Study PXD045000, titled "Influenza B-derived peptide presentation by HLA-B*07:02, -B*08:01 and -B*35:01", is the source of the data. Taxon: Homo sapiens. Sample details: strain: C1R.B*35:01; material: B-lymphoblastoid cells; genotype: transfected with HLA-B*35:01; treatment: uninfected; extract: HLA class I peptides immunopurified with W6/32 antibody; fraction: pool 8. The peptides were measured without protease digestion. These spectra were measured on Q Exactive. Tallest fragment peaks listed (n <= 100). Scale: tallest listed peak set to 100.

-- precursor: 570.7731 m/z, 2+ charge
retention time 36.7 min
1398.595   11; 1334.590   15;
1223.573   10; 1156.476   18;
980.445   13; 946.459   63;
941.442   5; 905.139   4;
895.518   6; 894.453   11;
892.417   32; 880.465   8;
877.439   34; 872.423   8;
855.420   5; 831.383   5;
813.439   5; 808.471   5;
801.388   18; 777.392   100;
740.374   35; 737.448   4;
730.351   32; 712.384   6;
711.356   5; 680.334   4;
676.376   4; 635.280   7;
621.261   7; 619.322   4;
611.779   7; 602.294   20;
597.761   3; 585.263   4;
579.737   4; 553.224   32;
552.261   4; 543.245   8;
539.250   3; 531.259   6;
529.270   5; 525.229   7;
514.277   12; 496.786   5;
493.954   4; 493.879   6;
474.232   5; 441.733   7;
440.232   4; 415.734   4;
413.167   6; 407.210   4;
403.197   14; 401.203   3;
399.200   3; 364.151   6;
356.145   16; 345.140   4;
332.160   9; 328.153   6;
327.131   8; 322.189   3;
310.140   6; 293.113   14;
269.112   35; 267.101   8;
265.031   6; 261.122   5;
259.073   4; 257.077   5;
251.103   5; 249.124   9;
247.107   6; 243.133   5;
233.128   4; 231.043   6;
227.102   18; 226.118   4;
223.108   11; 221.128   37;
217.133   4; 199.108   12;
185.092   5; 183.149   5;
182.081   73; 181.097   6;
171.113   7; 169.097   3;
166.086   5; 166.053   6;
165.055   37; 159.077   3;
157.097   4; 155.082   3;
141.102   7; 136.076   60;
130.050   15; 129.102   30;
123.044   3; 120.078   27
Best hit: APYAAQQAASY (very strong)
Chemical formula: C51H73N13O17
Calculated monoisotopic mass: 1139.5247 Da
Error: +6.1 ppm
Explained intensity: 26%
Cleavages seen: 9 of 10
Precursor neutral mass: 1139.532 Da
Labelled peaks: 136.076 = imm Y | 141.102 = a2 | 169.097 = b2 | 182.081 = y1 | 251.103 = y2-H2O | 269.112 = y2 | 332.160 = b3 | 399.200 = int. AAQQ | 403.197 = b4 | 474.232 = b5 | 531.259 = int. PYAAQ | 539.250 = y5 | 585.263 = b6-NH3 | 602.294 = b6 | 730.351 = b7 | 801.388 = b8 | 872.423 = b9 | 941.442 = b10-H2O